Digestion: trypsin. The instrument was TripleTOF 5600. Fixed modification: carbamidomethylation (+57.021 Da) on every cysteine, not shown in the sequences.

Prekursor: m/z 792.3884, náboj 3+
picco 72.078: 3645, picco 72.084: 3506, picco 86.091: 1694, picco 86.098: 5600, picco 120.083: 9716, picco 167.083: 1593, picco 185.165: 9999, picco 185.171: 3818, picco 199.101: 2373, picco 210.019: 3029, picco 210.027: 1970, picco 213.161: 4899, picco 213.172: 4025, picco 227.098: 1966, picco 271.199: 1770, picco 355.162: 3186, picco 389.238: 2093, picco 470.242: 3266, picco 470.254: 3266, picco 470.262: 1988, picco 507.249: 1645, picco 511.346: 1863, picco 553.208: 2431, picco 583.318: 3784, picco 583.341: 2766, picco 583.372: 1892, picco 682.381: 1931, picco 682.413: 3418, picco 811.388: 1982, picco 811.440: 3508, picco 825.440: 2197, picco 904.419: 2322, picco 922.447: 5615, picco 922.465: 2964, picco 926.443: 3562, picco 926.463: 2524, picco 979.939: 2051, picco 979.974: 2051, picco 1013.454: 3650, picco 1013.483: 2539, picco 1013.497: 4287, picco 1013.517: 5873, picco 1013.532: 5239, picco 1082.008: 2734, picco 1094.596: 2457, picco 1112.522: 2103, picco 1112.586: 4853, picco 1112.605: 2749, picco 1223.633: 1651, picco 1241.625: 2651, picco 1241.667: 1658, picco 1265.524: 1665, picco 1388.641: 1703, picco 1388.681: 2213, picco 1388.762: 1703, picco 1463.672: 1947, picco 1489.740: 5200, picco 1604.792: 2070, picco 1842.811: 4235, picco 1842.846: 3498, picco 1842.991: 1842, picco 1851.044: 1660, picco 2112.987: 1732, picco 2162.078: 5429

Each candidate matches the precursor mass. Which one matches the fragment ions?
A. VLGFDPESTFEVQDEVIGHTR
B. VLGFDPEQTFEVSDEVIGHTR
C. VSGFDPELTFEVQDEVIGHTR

VLGFDPEQTFEVSDEVIGHTR, candidate B.

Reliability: 0.99
Fragment annotation: 72.078 [Imm-V] | 86.098 [Imm-L/I] | 120.083 [Imm-F] | 185.165 [a2] | 213.161 [b2] | 355.162 [int PEQ] | 470.242 [y4] | 507.249 [y9^2+] | 583.341 [y5] | 682.413 [y6] | 811.440 [y7] | 922.447 [y16^2+] | 926.463 [y8] | 979.974 [y17^2+] | 1013.497 [y9] | 1082.008 [y19^2+] | 1112.586 [y10] | 1241.625 [y11] | 1388.681 [y12] | 1489.740 [y13]